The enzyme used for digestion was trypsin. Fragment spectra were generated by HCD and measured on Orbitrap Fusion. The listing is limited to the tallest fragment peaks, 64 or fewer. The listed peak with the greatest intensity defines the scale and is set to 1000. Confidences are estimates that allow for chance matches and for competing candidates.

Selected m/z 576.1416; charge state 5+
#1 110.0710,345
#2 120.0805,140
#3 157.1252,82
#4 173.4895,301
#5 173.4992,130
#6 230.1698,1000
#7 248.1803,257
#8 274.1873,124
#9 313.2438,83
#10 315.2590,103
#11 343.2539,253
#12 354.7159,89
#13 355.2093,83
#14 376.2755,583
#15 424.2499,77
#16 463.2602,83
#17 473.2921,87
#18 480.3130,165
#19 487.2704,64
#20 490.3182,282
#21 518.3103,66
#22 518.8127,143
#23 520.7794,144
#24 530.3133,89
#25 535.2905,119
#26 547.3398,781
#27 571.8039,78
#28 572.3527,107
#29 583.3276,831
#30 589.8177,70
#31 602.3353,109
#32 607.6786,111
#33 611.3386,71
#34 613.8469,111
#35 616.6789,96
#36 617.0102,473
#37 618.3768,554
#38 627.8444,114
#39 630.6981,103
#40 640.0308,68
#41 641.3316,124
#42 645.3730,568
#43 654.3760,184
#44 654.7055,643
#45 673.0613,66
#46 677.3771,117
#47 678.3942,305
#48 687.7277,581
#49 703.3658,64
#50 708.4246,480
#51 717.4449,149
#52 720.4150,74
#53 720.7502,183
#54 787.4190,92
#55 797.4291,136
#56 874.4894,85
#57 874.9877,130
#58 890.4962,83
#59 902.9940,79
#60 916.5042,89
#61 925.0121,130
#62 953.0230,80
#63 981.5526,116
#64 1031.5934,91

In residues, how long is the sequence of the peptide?
Residues: 20.

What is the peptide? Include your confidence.
(tmt)-IHLDC(cam)PGRK(tmt)PDTIVVVAGNK(tmt) (confidence 0.99)

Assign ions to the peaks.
[(376.2755, "y1 +K(tmt)"), (490.3182, "y2 +N"), (547.3398, "y3 +G"), (618.3768, "y4 +A"), (717.4449, "y5 +V"), (343.2539, "b1 +(tmt)-I"), (480.3130, "b2 +H"), (708.4246, "b4 +LD"), (354.7159, "b4^2+"), (589.8177, "b8^2+"), (874.4894, "b11^2+ +K(tmt)PD"), (583.3276, "b11^3+"), (925.0121, "b12^2+ +T"), (617.0102, "b12^3+"), (981.5526, "b13^2+ +I"), (654.7055, "b13^3+"), (687.7277, "b14^3+ +V"), (720.7502, "b15^3+ +V"), (473.2921, "y2-NH3"), (530.3133, "y3-NH3"), (916.5042, "b12-NH3^2+"), (315.2590, "a1"), (110.0710, "immonium H"), (230.1698, "cleaved tag"), (874.9877, "b11^2+ M+1")]

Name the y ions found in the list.
y1, y2, y3, y4 and y5.